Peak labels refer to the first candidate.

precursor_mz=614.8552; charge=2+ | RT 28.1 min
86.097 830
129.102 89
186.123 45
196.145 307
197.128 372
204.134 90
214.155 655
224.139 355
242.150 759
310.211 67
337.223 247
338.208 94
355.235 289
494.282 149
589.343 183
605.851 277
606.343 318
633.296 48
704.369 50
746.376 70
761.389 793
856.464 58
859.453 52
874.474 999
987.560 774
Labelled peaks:
204.13	y2 +GK
589.34	y5 +RQT
704.37	y6 +D
761.39	y7 +G
874.47	y8 +I
987.56	y9 +I
494.28	y9++
242.15	b2 +QL
355.24	b3 +I
129.10	y1-H2O
186.12	y2-H2O
856.46	y8-H2O
224.14	b2-H2O
337.22	b3-H2O
338.21	b3-NH3
214.16	a2
605.85	precursor-H2O++
606.34	precursor-NH3++
86.10	immonium L/I
Hits:
1. QLIIGDRQTGK (confidence 0.99)
Observed mass: 1227.696 Da | Order not shown by the fragments: Q1-L2, R7-T9, G10-K11

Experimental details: This one is from Microbacterium sp. Conditions of this sample: strain: Viu2A. Digestion: trypsin. The measurements were made on Q Exactive HF.